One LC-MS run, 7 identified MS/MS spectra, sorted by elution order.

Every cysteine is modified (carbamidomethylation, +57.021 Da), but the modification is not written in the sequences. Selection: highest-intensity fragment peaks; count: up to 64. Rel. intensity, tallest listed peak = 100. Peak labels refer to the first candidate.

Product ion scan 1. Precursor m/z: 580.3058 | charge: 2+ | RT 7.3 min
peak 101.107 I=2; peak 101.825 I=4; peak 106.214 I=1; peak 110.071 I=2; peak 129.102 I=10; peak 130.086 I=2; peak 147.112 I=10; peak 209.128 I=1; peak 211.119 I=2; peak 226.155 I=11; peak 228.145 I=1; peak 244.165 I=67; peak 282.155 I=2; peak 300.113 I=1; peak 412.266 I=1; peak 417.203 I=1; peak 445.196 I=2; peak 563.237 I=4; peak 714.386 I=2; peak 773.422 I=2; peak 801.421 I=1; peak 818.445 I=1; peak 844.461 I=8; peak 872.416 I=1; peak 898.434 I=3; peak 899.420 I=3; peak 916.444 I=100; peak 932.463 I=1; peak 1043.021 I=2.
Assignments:
m/z 101.107: immonium K
m/z 129.102: y1-H2O
m/z 130.086: y1-NH3
m/z 147.112: y1
m/z 211.119: b2-NH3
m/z 226.155: y2-H2O
m/z 228.145: b2
m/z 244.165: y2
m/z 282.155: b3-NH3
m/z 412.266: b4
m/z 714.386: b7
m/z 773.422: a8
m/z 801.421: b8
m/z 898.434: b9-H2O
m/z 899.420: b9-NH3
m/z 916.444: b9
m/z 932.463: y9
Rank 1: ARALSTNSDPK
Assignment confidence: 99%
PTMs: none
Formula: C47H82N16O18
Theoretical neutral mass: 1158.5993 Da
Precursor mass error: -1.9 ppm
Share of listed intensity explained: 89%
From protein: 3-oxoacyl-[acyl-carrier-protein] synthase, mitochondrial (OXSM, Q9NWU1)
Protein's organism: Homo sapiens

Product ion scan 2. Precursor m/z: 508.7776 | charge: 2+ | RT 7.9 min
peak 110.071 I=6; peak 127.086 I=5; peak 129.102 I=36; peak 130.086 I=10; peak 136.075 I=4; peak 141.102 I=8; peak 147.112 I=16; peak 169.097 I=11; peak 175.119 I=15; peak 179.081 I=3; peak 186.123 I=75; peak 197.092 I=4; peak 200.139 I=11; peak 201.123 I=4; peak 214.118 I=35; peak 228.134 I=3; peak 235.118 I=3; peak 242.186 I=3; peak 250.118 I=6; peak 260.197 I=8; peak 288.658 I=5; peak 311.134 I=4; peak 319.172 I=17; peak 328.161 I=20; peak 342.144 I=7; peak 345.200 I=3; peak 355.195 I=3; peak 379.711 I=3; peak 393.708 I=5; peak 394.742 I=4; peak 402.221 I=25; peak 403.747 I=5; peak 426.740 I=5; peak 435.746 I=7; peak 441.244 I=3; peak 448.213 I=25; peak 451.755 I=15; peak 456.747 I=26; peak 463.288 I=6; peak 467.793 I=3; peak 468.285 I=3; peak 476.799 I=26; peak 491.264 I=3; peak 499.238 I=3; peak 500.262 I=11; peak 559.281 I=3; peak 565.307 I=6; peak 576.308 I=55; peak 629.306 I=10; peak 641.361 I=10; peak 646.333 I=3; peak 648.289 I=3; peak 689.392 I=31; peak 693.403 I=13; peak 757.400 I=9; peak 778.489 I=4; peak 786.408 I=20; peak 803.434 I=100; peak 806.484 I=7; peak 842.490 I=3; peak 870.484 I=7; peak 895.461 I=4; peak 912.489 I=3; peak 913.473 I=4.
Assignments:
m/z 175.119: y1
m/z 186.123: a2
m/z 197.092: b2-NH3
m/z 200.139: internal-NI-CO
m/z 214.118: b2
m/z 228.134: internal-NI
m/z 242.186: internal-IK
m/z 288.658: y5++
m/z 311.134: b3-NH3
m/z 319.172: y3
m/z 328.161: b3
m/z 345.200: y6++
m/z 393.708: y7-NH3++
m/z 402.221: y7++
m/z 441.244: b4
m/z 448.213: y4
m/z 451.755: y8++
m/z 500.262: parent-NH3++
m/z 559.281: y5-NH3
m/z 576.308: y5
m/z 689.392: y6
m/z 786.408: y7-NH3
m/z 803.434: y7
Rank 1: NVNIKEGSR
Assignment confidence: 99%
PTMs: none
Formula: C41H73N15O15
Theoretical neutral mass: 1015.5411 Da
Precursor mass error: -0.4 ppm
Share of listed intensity explained: 61%
From protein: Titin (TTN, Q8WZ42)
Protein's organism: Homo sapiens

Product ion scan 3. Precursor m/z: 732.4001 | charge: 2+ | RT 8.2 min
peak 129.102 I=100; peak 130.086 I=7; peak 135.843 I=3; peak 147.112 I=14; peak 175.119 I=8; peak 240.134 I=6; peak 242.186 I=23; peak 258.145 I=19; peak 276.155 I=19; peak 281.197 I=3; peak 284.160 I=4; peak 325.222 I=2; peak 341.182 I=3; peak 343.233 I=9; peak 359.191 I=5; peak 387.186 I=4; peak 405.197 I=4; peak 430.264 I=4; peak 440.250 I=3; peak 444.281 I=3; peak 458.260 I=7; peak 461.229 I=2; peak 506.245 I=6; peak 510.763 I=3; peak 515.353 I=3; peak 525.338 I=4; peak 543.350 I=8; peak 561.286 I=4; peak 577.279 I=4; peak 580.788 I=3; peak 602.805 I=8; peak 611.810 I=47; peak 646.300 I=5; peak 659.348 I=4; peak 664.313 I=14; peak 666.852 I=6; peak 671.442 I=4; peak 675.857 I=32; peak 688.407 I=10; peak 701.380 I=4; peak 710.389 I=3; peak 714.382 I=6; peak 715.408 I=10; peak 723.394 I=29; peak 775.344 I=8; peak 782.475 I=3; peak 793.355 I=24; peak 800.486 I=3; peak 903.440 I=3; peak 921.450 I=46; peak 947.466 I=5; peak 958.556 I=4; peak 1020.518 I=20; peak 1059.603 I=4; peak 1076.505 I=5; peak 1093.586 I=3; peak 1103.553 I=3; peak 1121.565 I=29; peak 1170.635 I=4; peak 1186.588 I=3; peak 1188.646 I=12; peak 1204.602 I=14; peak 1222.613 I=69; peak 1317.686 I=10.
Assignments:
m/z 129.102: y1-H2O
m/z 130.086: y1-NH3
m/z 147.112: y1
m/z 242.186: b2
m/z 258.145: y2-H2O
m/z 276.155: y2
m/z 325.222: b3-H2O
m/z 343.233: b3
m/z 387.186: y3-H2O
m/z 405.197: y3
m/z 430.264: internal-KTTV
m/z 444.281: b4
m/z 458.260: internal-TVKE
m/z 461.229: y8++
m/z 506.245: y4
m/z 510.763: y9++
m/z 515.353: a5
m/z 525.338: b5-H2O
m/z 543.350: b5
m/z 561.286: y10++
m/z 577.279: y5
m/z 602.805: y11-H2O++
m/z 611.810: y11++
m/z 646.300: y6-H2O
m/z 659.348: b12++
m/z 664.313: y6
m/z 666.852: y12-H2O++
m/z 671.442: b6
m/z 675.857: y12++
m/z 723.394: parent-H2O++
m/z 775.344: y7-H2O
m/z 782.475: b7-H2O
m/z 793.355: y7
m/z 800.486: b7
m/z 903.440: y8-H2O
m/z 921.450: y8
m/z 958.556: b9
m/z 1020.518: y9
m/z 1059.603: b10
m/z 1103.553: y10-H2O
m/z 1121.565: y10
m/z 1170.635: b11-H2O
m/z 1188.646: b11
m/z 1204.602: y11-H2O
m/z 1222.613: y11
m/z 1317.686: b12
Rank 1: IKTTVKESATEEK
Assignment confidence: 99%
PTMs: none
Formula: C62H110N16O24
Theoretical neutral mass: 1462.7879 Da
Precursor mass error: -1.5 ppm
Share of listed intensity explained: 88%
From protein: Dynactin subunit 2 (DCTN2, Q13561)
Protein's organism: Homo sapiens

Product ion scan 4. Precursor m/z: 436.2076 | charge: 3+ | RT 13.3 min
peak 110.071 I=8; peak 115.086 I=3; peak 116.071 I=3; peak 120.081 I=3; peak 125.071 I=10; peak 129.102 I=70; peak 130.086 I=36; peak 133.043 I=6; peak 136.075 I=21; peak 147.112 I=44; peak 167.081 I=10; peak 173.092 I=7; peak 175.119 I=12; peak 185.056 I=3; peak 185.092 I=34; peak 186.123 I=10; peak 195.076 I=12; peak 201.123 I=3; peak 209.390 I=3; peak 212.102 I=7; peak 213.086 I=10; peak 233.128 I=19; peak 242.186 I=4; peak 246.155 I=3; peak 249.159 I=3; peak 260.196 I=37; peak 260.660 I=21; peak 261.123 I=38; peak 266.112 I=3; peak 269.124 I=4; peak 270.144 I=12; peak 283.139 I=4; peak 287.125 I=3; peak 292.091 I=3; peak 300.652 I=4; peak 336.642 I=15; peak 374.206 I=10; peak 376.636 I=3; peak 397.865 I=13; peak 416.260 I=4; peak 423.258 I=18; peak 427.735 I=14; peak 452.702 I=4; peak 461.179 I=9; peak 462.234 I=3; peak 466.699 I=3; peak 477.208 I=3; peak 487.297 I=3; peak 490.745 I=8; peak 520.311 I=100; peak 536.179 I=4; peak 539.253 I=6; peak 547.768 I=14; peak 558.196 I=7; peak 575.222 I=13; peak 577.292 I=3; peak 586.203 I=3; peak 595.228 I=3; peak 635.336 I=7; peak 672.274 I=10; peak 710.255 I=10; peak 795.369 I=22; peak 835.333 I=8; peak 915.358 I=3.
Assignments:
m/z 129.102: y1-H2O
m/z 130.086: y1-NH3
m/z 133.043: immonium C(cam)
m/z 136.075: immonium Y
m/z 147.112: y1
m/z 185.092: a2
m/z 186.123: internal-GK
m/z 195.076: b2-H2O
m/z 212.102: internal-PN
m/z 213.086: b2
m/z 233.128: internal-PY-CO
m/z 242.186: y2-H2O
m/z 260.196: y2
m/z 260.660: y4++
m/z 261.123: internal-PY
m/z 269.124: internal-PNG
m/z 336.642: b6++
m/z 374.206: internal-PYI
m/z 397.865: y10+++
m/z 423.258: y3
m/z 461.179: internal-GKCD
m/z 462.234: y7++
m/z 490.745: y8++
m/z 520.311: y4
m/z 536.179: internal-CDPY
m/z 539.253: y9-NH3++
m/z 547.768: y9++
m/z 635.336: y5
m/z 672.274: b6
m/z 795.369: y6
Rank 1: DPNGKCDPYIK
Assignment confidence: 99%
PTMs: only the fixed ones
Formula: C56H87N15O19S
Theoretical neutral mass: 1305.6023 Da
Precursor mass error: -1.0 ppm
Share of listed intensity explained: 77%
From protein: Dysferlin (DYSF, O75923)
Protein's organism: Homo sapiens

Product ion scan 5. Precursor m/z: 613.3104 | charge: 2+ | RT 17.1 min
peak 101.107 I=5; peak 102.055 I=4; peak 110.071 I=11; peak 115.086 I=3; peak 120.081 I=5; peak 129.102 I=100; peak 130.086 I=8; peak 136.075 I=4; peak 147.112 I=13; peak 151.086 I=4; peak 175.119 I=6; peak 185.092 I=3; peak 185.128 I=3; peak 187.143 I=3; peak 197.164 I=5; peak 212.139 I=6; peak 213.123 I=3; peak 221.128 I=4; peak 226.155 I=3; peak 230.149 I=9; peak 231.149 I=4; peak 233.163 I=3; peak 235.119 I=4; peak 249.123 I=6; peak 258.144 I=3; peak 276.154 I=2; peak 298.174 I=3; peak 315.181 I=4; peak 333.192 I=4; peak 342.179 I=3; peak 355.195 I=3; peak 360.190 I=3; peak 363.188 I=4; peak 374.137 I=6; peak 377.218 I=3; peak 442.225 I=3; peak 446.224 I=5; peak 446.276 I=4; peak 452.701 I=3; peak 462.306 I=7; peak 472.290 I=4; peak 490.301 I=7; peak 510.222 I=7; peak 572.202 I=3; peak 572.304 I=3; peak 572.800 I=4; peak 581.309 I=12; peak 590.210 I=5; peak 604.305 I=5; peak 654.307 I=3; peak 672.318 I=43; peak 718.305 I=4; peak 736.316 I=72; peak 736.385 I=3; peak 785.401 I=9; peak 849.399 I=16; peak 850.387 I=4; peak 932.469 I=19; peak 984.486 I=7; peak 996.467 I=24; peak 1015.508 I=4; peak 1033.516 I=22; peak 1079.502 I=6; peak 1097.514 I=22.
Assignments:
m/z 101.107: a1
m/z 102.055: immonium E
m/z 120.081: immonium F
m/z 129.102: y1-H2O
m/z 130.086: y1-NH3
m/z 147.112: y1
m/z 212.139: b2-H2O
m/z 213.123: b2-NH3
m/z 221.128: internal-TF-CO
m/z 230.149: b2
m/z 249.123: internal-TF
m/z 258.144: y2-H2O
m/z 276.154: y2
m/z 360.190: b3-NH3
m/z 363.188: y3
m/z 374.137: internal-PEM(+15.99)
m/z 377.218: b3
m/z 446.224: y4-CH4SO
m/z 462.306: a4
m/z 472.290: b4-H2O
m/z 490.301: b4
m/z 510.222: y4
m/z 581.309: parent-CH4SO++
m/z 590.210: internal-PEM(+15.99)SE
m/z 604.305: parent-H2O++
m/z 672.318: y6-CH4SO
m/z 718.305: y6-H2O
m/z 736.316: y6
m/z 785.401: y7-CH4SO
m/z 849.399: y7
m/z 932.469: y8-CH4SO
m/z 996.467: y8
m/z 1015.508: b9-CH4SO
m/z 1033.516: y9-CH4SO
m/z 1079.502: b9
m/z 1097.514: y9
Rank 1: KTFLPEM(+15.99)SEK
Assignment confidence: 99%
PTMs: oxidation on M7
Formula: C54H88N12O18S
Theoretical neutral mass: 1224.6060 Da
Precursor mass error: +0.2 ppm
Share of listed intensity explained: 82%
From protein: NADH dehydrogenase [ubiquinone] 1 alpha subcomplex subunit 10, mitochondrial (NDUFA10, O95299)
Protein's organism: Homo sapiens

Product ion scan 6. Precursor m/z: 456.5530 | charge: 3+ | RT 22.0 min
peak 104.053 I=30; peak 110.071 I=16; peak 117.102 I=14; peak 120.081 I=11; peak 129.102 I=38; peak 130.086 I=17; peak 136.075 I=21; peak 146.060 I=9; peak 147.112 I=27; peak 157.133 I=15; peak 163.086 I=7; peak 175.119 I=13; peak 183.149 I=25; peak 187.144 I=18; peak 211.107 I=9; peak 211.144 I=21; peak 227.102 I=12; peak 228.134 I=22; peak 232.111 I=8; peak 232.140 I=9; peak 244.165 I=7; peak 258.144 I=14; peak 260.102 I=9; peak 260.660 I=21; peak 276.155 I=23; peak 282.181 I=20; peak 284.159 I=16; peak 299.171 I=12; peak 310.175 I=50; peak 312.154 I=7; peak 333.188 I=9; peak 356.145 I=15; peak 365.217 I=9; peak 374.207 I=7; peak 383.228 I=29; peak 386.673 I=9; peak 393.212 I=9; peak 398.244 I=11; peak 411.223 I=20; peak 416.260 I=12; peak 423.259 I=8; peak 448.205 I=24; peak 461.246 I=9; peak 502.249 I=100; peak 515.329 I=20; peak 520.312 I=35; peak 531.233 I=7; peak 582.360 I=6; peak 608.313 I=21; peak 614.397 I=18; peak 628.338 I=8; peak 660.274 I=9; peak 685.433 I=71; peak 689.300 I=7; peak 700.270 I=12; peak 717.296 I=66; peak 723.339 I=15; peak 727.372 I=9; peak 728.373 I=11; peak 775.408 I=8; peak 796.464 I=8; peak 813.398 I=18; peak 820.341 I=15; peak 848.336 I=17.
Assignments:
m/z 104.053: immonium M
m/z 129.102: y1-H2O
m/z 130.086: y1-NH3
m/z 136.075: immonium Y
m/z 147.112: y1
m/z 232.111: a2
m/z 260.102: b2
m/z 260.660: y4++
m/z 310.175: y2
m/z 374.207: internal-PIY
m/z 423.259: y3
m/z 520.312: y4
m/z 531.233: b4
m/z 660.274: b5
m/z 689.300: a6
m/z 700.270: b6-NH3
m/z 717.296: b6
m/z 820.341: a7
m/z 848.336: b7
Rank 1: CVRDEGMPIYK
Assignment confidence: 99%
PTMs: only the fixed ones
Formula: C58H94N16O18S2
Theoretical neutral mass: 1366.6373 Da
Precursor mass error: -0.1 ppm
Share of listed intensity explained: 34%
From protein: DnaJ homolog subfamily A member 4 (DNAJA4, Q8WW22)
Protein's organism: Homo sapiens

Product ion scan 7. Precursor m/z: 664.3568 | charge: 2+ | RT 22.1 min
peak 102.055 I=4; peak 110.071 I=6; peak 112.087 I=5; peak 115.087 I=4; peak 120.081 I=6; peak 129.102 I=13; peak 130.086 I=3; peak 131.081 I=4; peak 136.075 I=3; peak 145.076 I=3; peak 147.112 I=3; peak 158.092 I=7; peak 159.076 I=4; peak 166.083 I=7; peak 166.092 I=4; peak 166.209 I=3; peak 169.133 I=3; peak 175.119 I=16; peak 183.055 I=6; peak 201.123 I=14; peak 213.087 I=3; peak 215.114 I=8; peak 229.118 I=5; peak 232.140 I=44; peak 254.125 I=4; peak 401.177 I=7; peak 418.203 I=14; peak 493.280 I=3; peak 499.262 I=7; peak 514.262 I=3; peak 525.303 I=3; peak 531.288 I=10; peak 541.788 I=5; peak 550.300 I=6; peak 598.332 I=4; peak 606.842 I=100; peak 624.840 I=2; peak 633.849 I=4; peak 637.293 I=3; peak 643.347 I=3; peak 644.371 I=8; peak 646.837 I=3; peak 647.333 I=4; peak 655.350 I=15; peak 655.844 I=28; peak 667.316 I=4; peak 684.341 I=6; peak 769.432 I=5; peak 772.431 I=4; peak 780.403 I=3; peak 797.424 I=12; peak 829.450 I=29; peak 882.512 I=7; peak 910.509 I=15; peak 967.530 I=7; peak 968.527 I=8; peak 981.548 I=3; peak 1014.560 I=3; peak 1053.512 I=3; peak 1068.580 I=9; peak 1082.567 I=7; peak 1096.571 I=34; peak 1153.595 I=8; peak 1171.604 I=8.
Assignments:
m/z 102.055: immonium E
m/z 112.087: immonium R-NH3
m/z 158.092: y1-NH3
m/z 175.119: y1
m/z 201.123: a2
m/z 215.114: y2-NH3
m/z 229.118: b2
m/z 232.140: y2
m/z 401.177: y4-NH3
m/z 418.203: y4
m/z 493.280: y9++
m/z 499.262: b4
m/z 514.262: y5-NH3
m/z 531.288: y5
m/z 541.788: y10-NH3++
m/z 550.300: y10++
m/z 598.332: y11-NH3++
m/z 606.842: y11++
m/z 644.371: y6
m/z 655.350: parent-H2O++
m/z 655.844: parent-NH3++
m/z 667.316: b6-NH3
m/z 684.341: b6
m/z 769.432: a7
m/z 772.431: y7
m/z 780.403: b7-NH3
m/z 797.424: b7
m/z 829.450: y8
m/z 882.512: a8
m/z 910.509: b8
m/z 967.530: b9
m/z 968.527: y9-NH3
m/z 1068.580: a10
m/z 1082.567: y10-NH3
m/z 1096.571: b10
m/z 1153.595: b11
Rank 1: DLNRGQIIGEGR
Assignment confidence: 99%
PTMs: none
Formula: C54H94N20O19
Theoretical neutral mass: 1326.7004 Da
Precursor mass error: -1.0 ppm
Share of listed intensity explained: 80%
From protein: Small ribosomal subunit protein uS5m (MRPS5, P82675)
Protein's organism: Homo sapiens

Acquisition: The origin of the sample is Homo sapiens. Digestion protease: trypsin. The spectra come from Q Exactive, and fragmentation was by HCD.